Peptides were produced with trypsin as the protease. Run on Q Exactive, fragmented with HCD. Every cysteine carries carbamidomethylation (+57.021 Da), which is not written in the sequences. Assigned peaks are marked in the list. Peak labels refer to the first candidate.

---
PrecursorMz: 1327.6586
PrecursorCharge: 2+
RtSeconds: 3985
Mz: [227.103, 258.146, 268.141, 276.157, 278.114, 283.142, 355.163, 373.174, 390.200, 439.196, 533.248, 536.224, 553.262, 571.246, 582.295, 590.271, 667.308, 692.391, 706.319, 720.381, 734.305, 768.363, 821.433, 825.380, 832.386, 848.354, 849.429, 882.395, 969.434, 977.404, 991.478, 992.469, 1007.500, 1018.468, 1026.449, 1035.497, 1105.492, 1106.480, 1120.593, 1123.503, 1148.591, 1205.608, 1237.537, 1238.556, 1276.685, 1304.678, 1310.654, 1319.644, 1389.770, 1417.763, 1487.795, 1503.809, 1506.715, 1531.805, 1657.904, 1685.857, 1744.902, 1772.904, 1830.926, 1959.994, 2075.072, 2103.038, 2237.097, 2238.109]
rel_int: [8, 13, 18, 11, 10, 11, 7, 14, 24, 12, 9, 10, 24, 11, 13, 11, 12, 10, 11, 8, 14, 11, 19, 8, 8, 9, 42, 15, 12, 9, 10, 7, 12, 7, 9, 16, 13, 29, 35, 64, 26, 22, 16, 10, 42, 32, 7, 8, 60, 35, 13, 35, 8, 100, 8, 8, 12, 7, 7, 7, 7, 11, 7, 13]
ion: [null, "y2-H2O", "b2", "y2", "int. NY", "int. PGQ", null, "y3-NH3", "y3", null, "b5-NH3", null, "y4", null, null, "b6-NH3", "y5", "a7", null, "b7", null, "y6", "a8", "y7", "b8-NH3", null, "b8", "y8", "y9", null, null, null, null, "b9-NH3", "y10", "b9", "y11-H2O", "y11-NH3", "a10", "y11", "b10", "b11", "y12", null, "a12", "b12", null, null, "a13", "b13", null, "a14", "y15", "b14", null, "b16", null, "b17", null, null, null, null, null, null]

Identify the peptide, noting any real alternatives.
(pyro)-QRPGQGLEWIGVINPGSGGTNYNEK
Est. probability: 0.99
Next best: n/a

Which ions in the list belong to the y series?
y2, y3, y4, y5, y6, y7, y8, y9, y10, y11, y12 and y15.

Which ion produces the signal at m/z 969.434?
The peak at m/z 969.434 comes from y9, that is, the last 9 residues (SGGTNYNEK), charge 1+.